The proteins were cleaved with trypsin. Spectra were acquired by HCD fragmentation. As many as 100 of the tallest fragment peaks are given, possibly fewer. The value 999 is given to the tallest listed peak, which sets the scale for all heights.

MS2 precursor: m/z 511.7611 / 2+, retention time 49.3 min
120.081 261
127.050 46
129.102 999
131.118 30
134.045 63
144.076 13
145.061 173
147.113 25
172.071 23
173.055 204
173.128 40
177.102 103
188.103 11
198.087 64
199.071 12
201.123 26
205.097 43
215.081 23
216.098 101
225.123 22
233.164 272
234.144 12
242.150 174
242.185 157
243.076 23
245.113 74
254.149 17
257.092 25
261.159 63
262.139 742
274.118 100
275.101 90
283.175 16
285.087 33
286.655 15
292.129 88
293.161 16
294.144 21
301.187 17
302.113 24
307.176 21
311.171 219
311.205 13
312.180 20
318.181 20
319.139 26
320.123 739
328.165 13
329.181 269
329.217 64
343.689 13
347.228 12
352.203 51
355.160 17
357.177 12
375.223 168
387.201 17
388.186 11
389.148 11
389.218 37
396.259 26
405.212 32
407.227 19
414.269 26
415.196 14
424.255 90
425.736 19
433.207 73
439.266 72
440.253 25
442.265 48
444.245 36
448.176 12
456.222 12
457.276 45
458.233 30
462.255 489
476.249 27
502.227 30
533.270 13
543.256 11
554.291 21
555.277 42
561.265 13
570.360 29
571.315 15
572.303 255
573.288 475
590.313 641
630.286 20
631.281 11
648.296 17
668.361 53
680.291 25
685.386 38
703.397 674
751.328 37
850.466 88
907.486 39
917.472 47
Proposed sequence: DGFLAGTVKD, 75%; else none of these, 25%
Marked peaks: 120.081: F immonium, 134.045: y1, 145.061: a2, 173.055: b2, 173.128: internal-TV-CO, 177.102: internal-GF-CO, 201.123: internal-TV, 205.097: internal-GF, 233.164: internal-FL-CO, 242.150: internal-LAG, 245.113: y2-NH3, 261.159: internal-FL, 262.139: y2, 286.655: y6-H2O 2+, 292.129: a3, 302.113: b3-H2O, 311.205: internal-TVK-H2O, 318.181: internal-GFL, 320.123: b3, 329.181: internal-AGTV, 329.217: internal-TVK, 343.689: y7-NH3 2+, 352.203: y7 2+, 389.218: internal-GFLA, 405.212: a4, 415.196: b4-H2O, 425.736: y8 2+, 433.207: b4, 444.245: y4-H2O, 462.255: y4, 533.270: a6, 543.256: b6-H2O, 561.265: b6, 572.303: y6-H2O, 573.288: y6-NH3, 590.313: y6, 685.386: y7-H2O, 703.397: y7, 850.466: y8, 907.486: y9